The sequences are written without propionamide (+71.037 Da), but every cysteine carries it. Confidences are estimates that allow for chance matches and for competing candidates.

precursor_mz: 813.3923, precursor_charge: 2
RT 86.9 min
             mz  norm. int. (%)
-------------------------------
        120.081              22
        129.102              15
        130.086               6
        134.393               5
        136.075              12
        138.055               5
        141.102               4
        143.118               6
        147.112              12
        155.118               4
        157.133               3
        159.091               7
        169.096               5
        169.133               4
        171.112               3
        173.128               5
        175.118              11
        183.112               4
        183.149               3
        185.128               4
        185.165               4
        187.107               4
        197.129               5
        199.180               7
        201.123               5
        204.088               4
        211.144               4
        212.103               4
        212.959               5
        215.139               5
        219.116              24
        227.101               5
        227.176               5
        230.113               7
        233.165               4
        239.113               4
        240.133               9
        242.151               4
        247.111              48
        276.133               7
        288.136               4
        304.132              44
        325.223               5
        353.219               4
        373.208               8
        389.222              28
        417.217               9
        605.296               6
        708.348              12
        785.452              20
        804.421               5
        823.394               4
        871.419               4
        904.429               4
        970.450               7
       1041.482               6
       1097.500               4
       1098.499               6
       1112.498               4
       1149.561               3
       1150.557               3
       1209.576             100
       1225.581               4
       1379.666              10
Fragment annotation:
* 175.12 = y1
* 708.35 = y6
* 970.45 = y8
* 1041.48 = y9
* 1209.58 = y11
* 605.30 = y11++
* 1379.67 = y13
* 247.11 = b2
* 304.13 = b3
* 417.22 = b4
* 183.11 = b2-CH4SO
* 240.13 = b3-CH4SO
* 353.22 = b4-CH4SO
* 219.12 = a2
* 276.13 = a3
* 389.22 = a4
* 141.10 = int(PA-CO)
* 143.12 = int(GI-CO)
* 169.10 = int(PA)
* 171.11 = int(GI)
* 183.15 = int(IP-CO)
* 197.13 = int(LT-H2O)
* 211.14 = int(IP)
* 215.14 = int(LT)
* 120.08 = F immonium
Best candidate: M(+15.99)VGIPAAFDMMLTGR - near certain, 99%
Modifications: oxidation on M1
Precursor mass error: -4.6 ppm
Cleavages seen: 7 of 14
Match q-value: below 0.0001
Protein: enoyl-CoA hydratase (HADHA, A0A3Q1NDR1)
Position in protein: 199-213
Taxon: Bos taurus
Neutral mass: 1624.770 Da

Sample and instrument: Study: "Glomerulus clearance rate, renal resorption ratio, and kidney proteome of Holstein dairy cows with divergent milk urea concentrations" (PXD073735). Taxon: Bos taurus. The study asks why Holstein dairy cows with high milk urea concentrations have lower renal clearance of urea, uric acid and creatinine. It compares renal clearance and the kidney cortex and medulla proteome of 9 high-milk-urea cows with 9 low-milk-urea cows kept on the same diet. Experimental condition: strain: German Holstein; material: kidney cortex and medulla; medium: total mixed ration, 15% crude protein. The protease here was trypsin. The instrument in this experiment was Q Exactive HF.